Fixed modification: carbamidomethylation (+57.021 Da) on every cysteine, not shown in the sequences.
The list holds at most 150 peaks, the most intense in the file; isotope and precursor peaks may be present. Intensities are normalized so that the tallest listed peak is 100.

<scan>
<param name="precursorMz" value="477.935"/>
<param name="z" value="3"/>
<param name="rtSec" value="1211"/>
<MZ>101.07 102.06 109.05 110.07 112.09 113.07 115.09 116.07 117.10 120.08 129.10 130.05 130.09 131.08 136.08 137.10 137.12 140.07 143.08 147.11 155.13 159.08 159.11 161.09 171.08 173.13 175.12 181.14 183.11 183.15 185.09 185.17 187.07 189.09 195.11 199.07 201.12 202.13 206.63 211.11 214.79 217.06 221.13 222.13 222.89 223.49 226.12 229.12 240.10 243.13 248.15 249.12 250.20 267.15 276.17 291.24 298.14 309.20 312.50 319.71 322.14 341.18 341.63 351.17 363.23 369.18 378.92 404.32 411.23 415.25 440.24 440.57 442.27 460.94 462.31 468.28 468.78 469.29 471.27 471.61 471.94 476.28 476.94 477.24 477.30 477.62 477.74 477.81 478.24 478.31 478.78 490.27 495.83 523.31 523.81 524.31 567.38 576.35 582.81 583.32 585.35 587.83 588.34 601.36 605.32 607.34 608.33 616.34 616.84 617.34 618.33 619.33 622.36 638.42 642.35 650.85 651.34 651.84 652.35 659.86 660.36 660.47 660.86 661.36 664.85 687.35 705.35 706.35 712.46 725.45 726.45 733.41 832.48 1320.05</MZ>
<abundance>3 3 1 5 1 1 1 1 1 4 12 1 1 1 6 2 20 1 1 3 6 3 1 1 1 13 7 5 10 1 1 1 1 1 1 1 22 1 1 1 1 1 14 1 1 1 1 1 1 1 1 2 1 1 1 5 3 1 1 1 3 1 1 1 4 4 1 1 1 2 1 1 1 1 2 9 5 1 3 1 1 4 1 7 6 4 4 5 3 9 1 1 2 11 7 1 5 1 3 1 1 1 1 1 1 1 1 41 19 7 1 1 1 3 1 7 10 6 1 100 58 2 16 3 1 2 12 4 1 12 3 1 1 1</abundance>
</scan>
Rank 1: ISGEGRVKESITR (98%)
PTMs: none
Formula: C59H106N20O21
Theoretical neutral mass: 1430.7841 Da
Species: Homo sapiens
Fragment ions:
ion	m/z
y1	175.12
y2	276.17
y4	476.28
y5	605.32
y6	733.41
y7	832.48
y9^2	523.31
y10^2	587.83
y11^2	616.34
y11^3	411.23
y12^2	659.86
y12^3	440.24
b2	201.12
y11-H2O^2	607.34
y12-H2O^2	650.85
y12-NH3^2	651.34
b2-H2O	183.11
b4-H2O	369.18
b7-H2O^2	341.18
a2	173.13
internal GE-CO	159.08
internal GE	187.07
imm(E)	102.06
imm(R-NH3)	112.09
b2+i	202.13
y12^3+i	440.57
y9^2+i	523.81
y9^2+2i	524.31
y11^2+i	616.84
y11^2+2i	617.34
y12-NH3^2+i	651.84
y12-NH3^2+2i	652.35
y12^2+i	660.36
y12^2+2i	660.86
y12^2+3i	661.36

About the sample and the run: Sampled organism(s): Homo sapiens. Experimental condition: material: cell lysate; method: SILAC, Q Exactive; silac pair: MCF-10A vs MCF-7. Digestion was done with trypsin. How were the ions fragmented? By HCD.